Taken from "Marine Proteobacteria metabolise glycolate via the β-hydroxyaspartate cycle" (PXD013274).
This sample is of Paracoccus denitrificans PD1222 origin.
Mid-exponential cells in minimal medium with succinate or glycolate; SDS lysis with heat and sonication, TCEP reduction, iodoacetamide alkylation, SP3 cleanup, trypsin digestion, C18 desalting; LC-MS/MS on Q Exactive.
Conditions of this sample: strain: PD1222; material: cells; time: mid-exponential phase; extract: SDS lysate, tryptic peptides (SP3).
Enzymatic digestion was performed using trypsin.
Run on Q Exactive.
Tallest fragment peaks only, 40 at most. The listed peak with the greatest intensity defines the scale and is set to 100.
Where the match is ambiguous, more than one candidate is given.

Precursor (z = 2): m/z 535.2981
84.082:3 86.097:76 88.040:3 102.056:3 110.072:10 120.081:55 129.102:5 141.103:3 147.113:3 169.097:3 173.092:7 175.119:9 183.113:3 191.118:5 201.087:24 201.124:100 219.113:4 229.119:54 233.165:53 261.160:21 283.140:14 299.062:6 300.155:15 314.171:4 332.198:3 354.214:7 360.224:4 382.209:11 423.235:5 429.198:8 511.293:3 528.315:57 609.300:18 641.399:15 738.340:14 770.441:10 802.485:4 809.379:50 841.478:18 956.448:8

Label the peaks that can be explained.
147.113: y1; 360.224: y3; 528.315: y5; 641.399: y6; 770.441: y7; 841.478: y8; 229.119: b2; 300.155: b3; 429.198: b4; 129.102: y1-H2O; 88.040: a1; 201.124: a2; 141.103: internal PA-CO; 169.097: internal PA; 173.092: internal AE-CO; 201.087: internal AE; 283.140: internal PAN; 314.171: internal LAE; 382.209: internal PANV; 84.082: immonium K-NH3; 86.097: immonium L/I; 102.056: immonium E

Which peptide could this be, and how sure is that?
DLAEIPANVK, 0.99
Likely co-fragmented peptide: LFAEGETFR, 2+, precursor 535.27. Ions: 175.119: y1; 261.160: b2; 332.198: b3; 423.235: y3; 609.300: y5; 738.340: y6; 809.379: y7; 956.448: y8